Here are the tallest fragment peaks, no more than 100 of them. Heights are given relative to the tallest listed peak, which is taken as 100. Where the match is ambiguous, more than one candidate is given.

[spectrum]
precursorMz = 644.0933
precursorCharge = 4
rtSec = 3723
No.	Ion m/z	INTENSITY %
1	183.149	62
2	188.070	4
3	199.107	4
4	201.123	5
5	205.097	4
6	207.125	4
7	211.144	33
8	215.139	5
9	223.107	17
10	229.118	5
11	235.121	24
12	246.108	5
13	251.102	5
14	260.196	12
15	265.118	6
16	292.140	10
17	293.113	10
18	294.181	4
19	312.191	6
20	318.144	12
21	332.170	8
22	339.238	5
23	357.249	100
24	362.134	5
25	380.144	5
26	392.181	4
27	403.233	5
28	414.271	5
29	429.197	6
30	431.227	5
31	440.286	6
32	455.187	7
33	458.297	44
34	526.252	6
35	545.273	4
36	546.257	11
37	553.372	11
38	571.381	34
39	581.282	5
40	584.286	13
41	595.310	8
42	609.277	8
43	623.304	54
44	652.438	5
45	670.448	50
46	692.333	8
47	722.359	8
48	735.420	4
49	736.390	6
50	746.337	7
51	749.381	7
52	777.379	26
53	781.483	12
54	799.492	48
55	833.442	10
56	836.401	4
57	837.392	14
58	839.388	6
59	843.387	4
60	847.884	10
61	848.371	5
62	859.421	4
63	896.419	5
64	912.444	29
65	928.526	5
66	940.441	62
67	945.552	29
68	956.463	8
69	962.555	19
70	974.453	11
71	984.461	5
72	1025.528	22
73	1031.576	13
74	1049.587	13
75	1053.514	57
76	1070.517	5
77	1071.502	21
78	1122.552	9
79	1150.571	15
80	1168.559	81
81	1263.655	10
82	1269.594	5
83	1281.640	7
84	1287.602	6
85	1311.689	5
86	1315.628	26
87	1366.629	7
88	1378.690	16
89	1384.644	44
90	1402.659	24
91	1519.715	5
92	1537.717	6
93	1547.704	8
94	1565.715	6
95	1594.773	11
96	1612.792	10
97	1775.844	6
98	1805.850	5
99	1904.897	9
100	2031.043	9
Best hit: PLPPHPGHPGYINFSYEVLTPLK, probability 0.99
Mass error: -1.5 ppm; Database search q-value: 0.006; Protein match: Amelogenin, X isoform (AMELX, Q99217); Taxon: Homo sapiens
Annotation:
183.149,a2
211.144,b2
260.196,y2
292.140,int. HPG
294.181,int. LTP-H2O
312.191,int. LTP
318.144,int. PGY
332.170,int. PPH
339.238,y3-H2O
357.249,y3
362.134,int. SYE-H2O
380.144,int. SYE
392.181,int. YEV
429.197,int. HPGH
431.227,int. PGYI
440.286,y4-H2O
458.297,y4
526.252,int. PHPGH
545.273,int. PGYIN
553.372,y5-H2O
571.381,y5
609.277,int. PGHPGY
623.304,int. PPHPGH
652.438,y6-H2O
670.448,y6
781.483,y7-H2O
799.492,y7
833.442,b8
962.555,y8
1031.576,y9-H2O
1049.587,y9
1150.571,b11
1263.655,b12
1594.773,b15-NH3

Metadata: Species sampled: Homo sapiens. The study tests whether LC-MS/MS peptidomics of tooth enamel can estimate the sex of human remains by detecting X- and Y-chromosome amelogenin peptides. Teeth from 23 individuals of different archaeological age, preservation state and tooth generation (deciduous and permanent) were acid-etched and analysed. Two teeth were etched three times in succession; the others were etched once. Conditions of this sample: material: tooth enamel (archaeological remains). Proteolytic digestion was not part of the sample preparation. Acquisition was done on Q Exactive.